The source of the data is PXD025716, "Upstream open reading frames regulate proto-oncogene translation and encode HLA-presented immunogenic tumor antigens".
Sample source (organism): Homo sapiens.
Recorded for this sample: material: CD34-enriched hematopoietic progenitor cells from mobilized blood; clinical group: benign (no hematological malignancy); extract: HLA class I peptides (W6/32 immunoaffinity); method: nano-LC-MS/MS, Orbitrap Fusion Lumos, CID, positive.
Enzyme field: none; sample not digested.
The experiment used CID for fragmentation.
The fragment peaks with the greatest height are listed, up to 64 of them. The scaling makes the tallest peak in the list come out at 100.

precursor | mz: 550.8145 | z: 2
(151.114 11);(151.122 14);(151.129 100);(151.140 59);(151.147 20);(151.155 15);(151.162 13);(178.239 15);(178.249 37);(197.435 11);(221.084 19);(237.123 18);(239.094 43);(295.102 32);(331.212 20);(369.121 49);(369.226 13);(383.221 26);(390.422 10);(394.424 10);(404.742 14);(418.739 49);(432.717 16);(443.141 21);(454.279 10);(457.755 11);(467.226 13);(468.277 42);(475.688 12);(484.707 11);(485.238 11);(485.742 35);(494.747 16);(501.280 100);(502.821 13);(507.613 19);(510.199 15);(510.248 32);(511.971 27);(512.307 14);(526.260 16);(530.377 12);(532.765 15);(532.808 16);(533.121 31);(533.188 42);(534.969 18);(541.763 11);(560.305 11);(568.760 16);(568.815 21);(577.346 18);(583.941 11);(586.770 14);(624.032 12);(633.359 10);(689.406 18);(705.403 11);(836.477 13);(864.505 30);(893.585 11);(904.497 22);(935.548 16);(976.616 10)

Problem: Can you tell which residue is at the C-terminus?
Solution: F, that is, phenylalanine.

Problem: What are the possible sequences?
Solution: VPAQQRALAF
Chance of being right: 99%
Lower-ranked matches: none close

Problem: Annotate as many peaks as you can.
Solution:
m/z 237.123: y2
m/z 468.277: b9²⁺
m/z 501.280: y9²⁺
m/z 577.346: y5
m/z 705.403: y6
m/z 864.505: b8
m/z 904.497: y8
m/z 935.548: b9

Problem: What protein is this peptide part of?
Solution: Rhophilin-1 (RHPN1, Q8TCX5), residues 202 to 211.